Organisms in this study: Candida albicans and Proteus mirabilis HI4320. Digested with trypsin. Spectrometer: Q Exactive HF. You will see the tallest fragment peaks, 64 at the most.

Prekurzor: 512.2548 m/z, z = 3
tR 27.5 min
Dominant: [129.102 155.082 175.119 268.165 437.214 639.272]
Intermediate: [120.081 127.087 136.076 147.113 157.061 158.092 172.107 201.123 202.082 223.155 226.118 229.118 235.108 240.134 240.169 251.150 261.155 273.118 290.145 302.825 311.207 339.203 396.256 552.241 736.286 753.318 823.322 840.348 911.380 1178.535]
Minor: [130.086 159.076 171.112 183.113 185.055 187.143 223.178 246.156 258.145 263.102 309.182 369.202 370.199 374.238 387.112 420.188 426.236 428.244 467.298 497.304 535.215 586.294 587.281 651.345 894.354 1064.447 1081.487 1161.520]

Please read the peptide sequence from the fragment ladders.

The precursor's neutral mass is 1533.743 Da, given m/z 512.2548 and charge 3+.

y ladder, read from the C-terminal end, beginning with water plus a proton (19.018):
y1 175.119: +156.101 = R
y2 290.145: +115.026 = D
y3 437.214: +147.069 = F
y4 552.241: +115.027 = D
y5 639.272: +87.031 = S
y6 753.318: +114.046 = N
y7 840.348: +87.030 = S
y8 911.380: +71.032 = A
y10 1081.487: +170.107 = maybe A + V, or G + L/I; order not shown
y11 1178.535: +97.048 = P
Interval from the last y ion to the full peptide (MH+): 356.21 = an unread stretch

Reading, N- to C-terminus: (356.21 Da)P(170.107 Da)ASNSDFDR (unresolved stretches are given as masses).

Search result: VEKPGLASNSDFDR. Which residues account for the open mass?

The gap of 356.21 is VEK, calculated 356.206.
The gap of 170.107 is GL, calculated 170.106.
The peptide's calculated mass is 1533.742 Da.

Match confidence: 0.99
Annotation: 175.119 y1 +R, 290.145 y2 +D, 437.214 y3 +F, 552.241 y4 +D, 639.272 y5 +S, 753.318 y6 +N, 840.348 y7 +S, 911.380 y8 +A, 1081.487 y10 +GL, 1178.535 y11 +P, 229.118 b2 +VE, 158.092 y1-17, 273.118 y2-17, 420.188 y3-17, 535.215 y4-17, 736.286 y6-17, 823.322 y7-17, 894.354 y8-17, 1161.520 y11-17, 339.203 b3-18, 201.123 a2, 127.087 int(PG-28), 155.082 int(PG), 159.076 int(AS), 171.112 int(GL), 202.082 int(SN), 235.108 int(DF-28), 240.134 int(EK-18), 258.145 int(EK), 263.102 int(DF), 268.165 int(PGL), 426.236 int(PGLAS), 120.081 imm(F)